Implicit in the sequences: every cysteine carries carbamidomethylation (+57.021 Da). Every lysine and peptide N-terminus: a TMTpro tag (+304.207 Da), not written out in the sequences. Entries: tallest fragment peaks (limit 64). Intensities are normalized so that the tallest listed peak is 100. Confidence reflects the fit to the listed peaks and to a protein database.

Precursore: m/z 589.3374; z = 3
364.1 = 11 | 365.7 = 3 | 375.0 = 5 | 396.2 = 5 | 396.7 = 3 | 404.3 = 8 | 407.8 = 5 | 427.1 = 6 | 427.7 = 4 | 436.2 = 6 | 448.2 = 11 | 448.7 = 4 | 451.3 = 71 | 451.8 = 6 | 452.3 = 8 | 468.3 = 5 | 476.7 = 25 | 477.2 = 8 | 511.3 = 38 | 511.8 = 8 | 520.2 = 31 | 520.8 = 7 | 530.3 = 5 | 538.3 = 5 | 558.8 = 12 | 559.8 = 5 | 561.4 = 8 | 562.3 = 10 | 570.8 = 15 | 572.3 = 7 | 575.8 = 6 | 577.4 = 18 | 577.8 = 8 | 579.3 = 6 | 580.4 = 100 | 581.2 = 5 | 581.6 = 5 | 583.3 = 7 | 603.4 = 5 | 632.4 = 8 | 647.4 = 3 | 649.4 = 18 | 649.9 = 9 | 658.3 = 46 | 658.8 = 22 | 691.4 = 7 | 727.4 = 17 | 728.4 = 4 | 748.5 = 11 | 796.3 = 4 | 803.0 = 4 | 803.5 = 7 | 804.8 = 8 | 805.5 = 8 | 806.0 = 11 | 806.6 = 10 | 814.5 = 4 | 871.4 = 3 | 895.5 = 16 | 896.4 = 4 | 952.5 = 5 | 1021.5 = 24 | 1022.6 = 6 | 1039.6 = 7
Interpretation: VSVTGFGSFEK
Chance of being right: 0.99
Intensity explained: 61% | Backbone bonds with an ion: 8 of 10 | Precursor neutral mass: 1764.990 Da | Order not fixed by the main ion series: S2-T4
Ion assignments: 451.3 [y1 +K] | 580.4 [y2 +E] | 727.4 [y3 +F] | 364.1 [y3^2] | 814.5 [y4 +S] | 436.2 [y5^2 +G] | 538.3 [y7^2 +GF] | 404.3 [b1 +V] | 691.4 [b4 +SVT] | 748.5 [b5 +G] | 895.5 [b6 +F] | 448.2 [b6^2] | 952.5 [b7 +G] | 476.7 [b7^2] | 1039.6 [b8 +S] | 520.2 [b8^2] | 658.3 [b10^2 +FE] | 572.3 [b3-H2O] | 511.3 [b8-H2O^2] | 649.4 [b10-H2O^2] | 562.3 [a3 or y2-H2O] | 581.2 [y2 iso1] | 728.4 [y3 iso1] | 896.4 [b6 iso1]

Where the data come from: Organism(s): Streptomyces formicae. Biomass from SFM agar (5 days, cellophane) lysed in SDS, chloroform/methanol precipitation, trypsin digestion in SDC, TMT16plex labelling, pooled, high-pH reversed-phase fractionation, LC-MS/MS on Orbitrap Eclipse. Experimental condition: material: whole-cell biomass; medium: SFM agar; time: 5 days growth. The peptides result from digestion with trypsin. Fragment spectra were generated by CID and measured on Orbitrap Eclipse. Fragment tolerance: 0.5 m/z.